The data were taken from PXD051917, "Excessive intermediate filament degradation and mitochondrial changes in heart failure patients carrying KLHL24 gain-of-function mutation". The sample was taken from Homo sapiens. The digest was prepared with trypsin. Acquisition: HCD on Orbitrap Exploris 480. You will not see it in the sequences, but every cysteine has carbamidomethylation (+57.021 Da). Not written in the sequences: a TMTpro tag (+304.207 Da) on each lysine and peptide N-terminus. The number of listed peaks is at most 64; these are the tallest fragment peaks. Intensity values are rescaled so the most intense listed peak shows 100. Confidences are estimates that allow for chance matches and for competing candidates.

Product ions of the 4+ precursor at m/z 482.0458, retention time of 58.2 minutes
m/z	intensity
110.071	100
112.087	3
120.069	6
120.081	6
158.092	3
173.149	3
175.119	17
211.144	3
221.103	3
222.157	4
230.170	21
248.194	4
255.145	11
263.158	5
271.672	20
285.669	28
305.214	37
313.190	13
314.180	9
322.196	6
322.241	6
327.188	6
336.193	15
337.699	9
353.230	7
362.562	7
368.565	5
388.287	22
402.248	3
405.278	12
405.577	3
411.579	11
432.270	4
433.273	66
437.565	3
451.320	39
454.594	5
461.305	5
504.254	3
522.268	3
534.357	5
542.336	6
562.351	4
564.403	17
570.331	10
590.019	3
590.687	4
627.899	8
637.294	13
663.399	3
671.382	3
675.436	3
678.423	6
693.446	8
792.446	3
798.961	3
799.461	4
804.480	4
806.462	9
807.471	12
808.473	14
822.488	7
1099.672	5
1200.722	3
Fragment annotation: 110.071: imm. H | 285.669: b2++ | 305.214: intact tag | 327.188: b3-H2O++ | 336.193: b3++ | 368.565: b4+++ | 405.278: a1+ | 411.579: b5+++ | 433.273: b1+ | 451.320: y1+ | 454.594: b6+++ | 534.357: internal TK | 542.336: a2+ | 562.351: internal KE | 564.403: y2+ | 570.331: b2+ | 627.899: y5++ | 663.399: internal TKE | 671.382: b3+ | 675.436: y3-H2O+ | 678.423: y6++ | 693.446: y3+ | 792.446: internal TKEE | 804.480: y4-H2O+ | 822.488: y4+
Peptide matches:
  QHTKEELK: confident, 99%
Mods: only the fixed ones
Chemical formula: C67[13C]21H148N16[15N]6O24
Calculated mass: 1924.1563 Da
Explained intensity: 59%
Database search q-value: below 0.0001
Organism: Homo sapiens
Residues the ladder does not order: none